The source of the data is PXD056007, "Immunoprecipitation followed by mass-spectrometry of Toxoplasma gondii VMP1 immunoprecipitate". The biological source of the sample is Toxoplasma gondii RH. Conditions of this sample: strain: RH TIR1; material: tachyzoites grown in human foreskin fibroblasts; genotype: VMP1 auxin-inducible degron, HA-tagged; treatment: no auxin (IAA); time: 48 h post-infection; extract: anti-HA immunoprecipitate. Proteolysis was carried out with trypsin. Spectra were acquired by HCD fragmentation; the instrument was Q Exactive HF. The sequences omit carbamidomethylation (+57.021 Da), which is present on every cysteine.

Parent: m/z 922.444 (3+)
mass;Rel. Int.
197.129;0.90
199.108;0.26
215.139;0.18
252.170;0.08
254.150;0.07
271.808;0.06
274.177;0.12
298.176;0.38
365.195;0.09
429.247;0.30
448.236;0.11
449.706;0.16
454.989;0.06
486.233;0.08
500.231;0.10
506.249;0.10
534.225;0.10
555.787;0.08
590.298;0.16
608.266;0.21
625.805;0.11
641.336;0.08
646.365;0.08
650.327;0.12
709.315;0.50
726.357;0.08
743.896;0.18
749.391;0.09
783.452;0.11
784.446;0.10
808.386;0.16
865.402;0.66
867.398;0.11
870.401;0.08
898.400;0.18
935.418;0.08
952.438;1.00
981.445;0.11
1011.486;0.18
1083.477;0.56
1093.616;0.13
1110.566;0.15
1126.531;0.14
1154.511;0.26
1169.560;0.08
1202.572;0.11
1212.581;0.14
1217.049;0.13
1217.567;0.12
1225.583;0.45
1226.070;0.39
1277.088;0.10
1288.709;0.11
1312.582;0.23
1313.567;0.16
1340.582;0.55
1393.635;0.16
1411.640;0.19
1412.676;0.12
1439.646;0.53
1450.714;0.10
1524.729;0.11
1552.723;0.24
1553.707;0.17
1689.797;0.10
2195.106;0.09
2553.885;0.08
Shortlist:
  LTTPTYGDLNHLVS[+27.9949]AAMSGVTCCLR (85%)
PTMs: formylation on S14
Share of listed intensity explained: 57%
Cleavages seen: 15 of 24
Measured neutral mass: 2764.310 Da
Fragment annotation: 448.236 -> y3; 608.266 -> y4; 709.315 -> y5; 808.386 -> y6; 865.402 -> y7; 952.438 -> y8; 1083.477 -> y9; 1154.511 -> y10; 1340.582 -> y12; 1439.646 -> y13; 1552.723 -> y14; 1689.797 -> y15; 1126.531 -> y20(2+); 1225.583 -> y22(2+); 215.139 -> b2; 935.418 -> y8-NH3; 1217.049 -> y22-NH3(2+); 197.129 -> b2-H2O; 298.176 -> b3-H2O; 199.108 -> int TP; 365.195 -> int LNH; 534.225 -> int PTYGD